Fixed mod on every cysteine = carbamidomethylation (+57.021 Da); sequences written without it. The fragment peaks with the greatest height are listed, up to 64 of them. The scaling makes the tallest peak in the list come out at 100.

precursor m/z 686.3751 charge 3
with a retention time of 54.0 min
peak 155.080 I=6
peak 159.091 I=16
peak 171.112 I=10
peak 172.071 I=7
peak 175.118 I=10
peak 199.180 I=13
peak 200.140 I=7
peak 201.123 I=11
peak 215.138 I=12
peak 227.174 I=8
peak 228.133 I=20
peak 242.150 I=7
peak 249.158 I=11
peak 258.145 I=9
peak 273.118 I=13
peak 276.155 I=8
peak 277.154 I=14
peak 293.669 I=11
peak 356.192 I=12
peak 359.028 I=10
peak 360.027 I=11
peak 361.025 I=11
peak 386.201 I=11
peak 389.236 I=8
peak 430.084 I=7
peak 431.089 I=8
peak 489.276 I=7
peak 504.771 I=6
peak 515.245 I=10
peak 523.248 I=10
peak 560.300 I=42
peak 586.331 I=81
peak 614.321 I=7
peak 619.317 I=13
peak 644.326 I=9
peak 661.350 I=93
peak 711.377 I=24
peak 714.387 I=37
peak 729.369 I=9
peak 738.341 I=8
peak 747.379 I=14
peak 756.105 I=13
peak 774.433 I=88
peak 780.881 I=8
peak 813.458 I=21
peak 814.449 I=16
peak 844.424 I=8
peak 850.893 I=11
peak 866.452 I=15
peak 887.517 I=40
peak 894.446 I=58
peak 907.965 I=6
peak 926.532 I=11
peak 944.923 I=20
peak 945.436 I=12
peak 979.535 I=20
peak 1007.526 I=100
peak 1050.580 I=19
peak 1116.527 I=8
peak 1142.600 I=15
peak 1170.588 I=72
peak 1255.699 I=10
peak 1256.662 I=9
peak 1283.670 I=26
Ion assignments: 276.155 y2 +EK; 389.236 y3 +L; 560.300 y5 +GN; 661.350 y6 +T; 774.433 y7 +I; 887.517 y8 +L; 1050.580 y9 +Y; 747.379 b6; 894.446 b7 +F; 1007.526 b8 +L; 1170.588 b9 +Y; 1283.670 b10 +L; 258.145 y2-H2O; 644.326 y6-NH3; 729.369 b6-H2O; 866.452 a7; 979.535 a8; 1142.600 a9; 172.071 internal GN; 199.180 internal LI-CO; 200.140 internal NL-CO; 201.123 internal LS; 215.138 internal IT; 227.174 internal LI; 228.133 internal NL; 249.158 internal LY-CO; 273.118 internal TGN; 277.154 internal LY; 386.201 internal ITGN
Proposed peptide: NFERLSFLYLITGNLEK (confidence 99%)
Formula: C96H149N23O27; Residues whose order the peaks leave open: N1-S6, G13-N14, E16-K17

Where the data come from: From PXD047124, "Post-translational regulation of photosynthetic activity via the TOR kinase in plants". organism=Nicotiana benthamiana. The sample: material: leaf; treatment: vehicle (DMSO). Protease for the digest: trypsin. The instrument was Q Exactive, and the fragmentation method was HCD.